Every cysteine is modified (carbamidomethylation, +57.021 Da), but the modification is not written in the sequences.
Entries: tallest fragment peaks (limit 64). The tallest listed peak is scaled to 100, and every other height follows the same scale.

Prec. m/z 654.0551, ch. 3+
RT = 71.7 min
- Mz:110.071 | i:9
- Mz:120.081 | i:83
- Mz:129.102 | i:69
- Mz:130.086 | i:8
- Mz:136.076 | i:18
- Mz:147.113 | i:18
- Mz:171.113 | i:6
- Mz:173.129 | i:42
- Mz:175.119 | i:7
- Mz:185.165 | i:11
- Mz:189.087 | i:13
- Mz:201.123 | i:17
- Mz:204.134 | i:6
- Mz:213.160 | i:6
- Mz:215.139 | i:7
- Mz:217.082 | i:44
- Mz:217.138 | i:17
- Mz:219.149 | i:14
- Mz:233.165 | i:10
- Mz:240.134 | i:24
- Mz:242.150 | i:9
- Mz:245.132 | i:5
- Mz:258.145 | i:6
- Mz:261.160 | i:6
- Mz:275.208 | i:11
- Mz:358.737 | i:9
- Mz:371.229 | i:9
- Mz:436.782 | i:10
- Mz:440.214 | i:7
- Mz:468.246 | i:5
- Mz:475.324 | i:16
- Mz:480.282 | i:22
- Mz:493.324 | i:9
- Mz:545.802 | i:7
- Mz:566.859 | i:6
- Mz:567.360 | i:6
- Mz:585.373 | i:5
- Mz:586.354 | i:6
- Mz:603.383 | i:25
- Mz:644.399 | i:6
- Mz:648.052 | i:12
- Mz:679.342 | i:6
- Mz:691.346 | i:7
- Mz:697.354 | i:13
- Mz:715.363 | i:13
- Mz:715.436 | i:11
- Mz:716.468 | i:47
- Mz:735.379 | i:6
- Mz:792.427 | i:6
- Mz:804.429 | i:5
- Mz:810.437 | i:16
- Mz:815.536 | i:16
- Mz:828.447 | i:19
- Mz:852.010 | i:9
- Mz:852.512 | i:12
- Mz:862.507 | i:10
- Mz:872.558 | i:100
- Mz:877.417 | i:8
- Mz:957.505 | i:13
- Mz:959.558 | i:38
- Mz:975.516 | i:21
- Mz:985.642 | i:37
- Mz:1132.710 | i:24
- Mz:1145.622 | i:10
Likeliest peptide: EKLDQTLFLGVIQSLKK, 99%
Mods: none | Formula: C90H154N22O26 | Precursor mass error: +1.5 ppm | Share of listed intensity explained: 75% | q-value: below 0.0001 | Protein match: Metal-dependent hydrolase domain-containing protein (SMUL_0732, A0AA86AK42) | Location: 251-267 | Species: Sulfurospirillum multivorans | Residues whose order the peaks leave open: E1-K2, D4-T6, S14-L15
Fragment matches:
- Mz:110.071 | i:9 | label:unassigned
- Mz:120.081 | i:83 | label:imm F
- Mz:129.102 | i:69 | label:y1-H2O
- Mz:130.086 | i:8 | label:y1-NH3
- Mz:136.076 | i:18 | label:unassigned
- Mz:147.113 | i:18 | label:y1
- Mz:171.113 | i:6 | label:internal LG
- Mz:173.129 | i:42 | label:internal SL-CO
- Mz:175.119 | i:7 | label:unassigned
- Mz:185.165 | i:11 | label:internal VI-CO
- Mz:189.087 | i:13 | label:unassigned
- Mz:201.123 | i:17 | label:internal SL
- Mz:204.134 | i:6 | label:unassigned
- Mz:213.160 | i:6 | label:internal VI
- Mz:215.139 | i:7 | label:internal TL
- Mz:217.082 | i:44 | label:unassigned
- Mz:217.138 | i:17 | label:unassigned
- Mz:219.149 | i:14 | label:unassigned
- Mz:233.165 | i:10 | label:internal LF-CO
- Mz:240.134 | i:24 | label:b2-H2O
- Mz:242.150 | i:9 | label:internal IQ
- Mz:245.132 | i:5 | label:unassigned
- Mz:258.145 | i:6 | label:b2
- Mz:261.160 | i:6 | label:internal LF
- Mz:275.208 | i:11 | label:y2
- Mz:358.737 | i:9 | label:y6(2+)
- Mz:371.229 | i:9 | label:b3
- Mz:436.782 | i:10 | label:y8(2+)
- Mz:440.214 | i:7 | label:unassigned
- Mz:468.246 | i:5 | label:b4-H2O
- Mz:475.324 | i:16 | label:y4
- Mz:480.282 | i:22 | label:unassigned
- Mz:493.324 | i:9 | label:y9(2+)
- Mz:545.802 | i:7 | label:unassigned
- Mz:566.859 | i:6 | label:y10(2+)
- Mz:567.360 | i:6 | label:y10(2+) M+1
- Mz:585.373 | i:5 | label:y5-H2O
- Mz:586.354 | i:6 | label:y5-NH3
- Mz:603.383 | i:25 | label:y5
- Mz:644.399 | i:6 | label:unassigned
- Mz:648.052 | i:12 | label:precursor-H2O(3+)
- Mz:679.342 | i:6 | label:unassigned
- Mz:691.346 | i:7 | label:unassigned
- Mz:697.354 | i:13 | label:b6-H2O
- Mz:715.363 | i:13 | label:b6
- Mz:715.436 | i:11 | label:unassigned
- Mz:716.468 | i:47 | label:y6
- Mz:735.379 | i:6 | label:unassigned
- Mz:792.427 | i:6 | label:unassigned
- Mz:804.429 | i:5 | label:unassigned
- Mz:810.437 | i:16 | label:b7-H2O
- Mz:815.536 | i:16 | label:y7
- Mz:828.447 | i:19 | label:b7
- Mz:852.010 | i:9 | label:y15(2+)
- Mz:852.512 | i:12 | label:y15(2+) M+1
- Mz:862.507 | i:10 | label:unassigned
- Mz:872.558 | i:100 | label:y8
- Mz:877.417 | i:8 | label:unassigned
- Mz:957.505 | i:13 | label:b8-H2O
- Mz:959.558 | i:38 | label:unassigned
- Mz:975.516 | i:21 | label:b8
- Mz:985.642 | i:37 | label:y9
- Mz:1132.710 | i:24 | label:y10
- Mz:1145.622 | i:10 | label:b10
Likely co-fragmented peptide: SEMPFALDVLGK, 2+, precursor 653.84. Ions: y2 204.134, b2 217.082, y6 644.399, y7 715.436, y8 862.507, y9 959.558

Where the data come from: Species in the dataset: Sulfurospirillum multivorans and Sulfurospirillum cavolei NBRC 109482. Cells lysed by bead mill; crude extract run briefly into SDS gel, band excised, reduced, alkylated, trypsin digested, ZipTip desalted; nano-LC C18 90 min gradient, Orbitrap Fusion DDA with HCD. Sample details: material: cells; extract: crude extract, short SDS gel cleanup. Peptides were generated by digestion with trypsin. The spectra come from Orbitrap Fusion, and fragmentation was by HCD.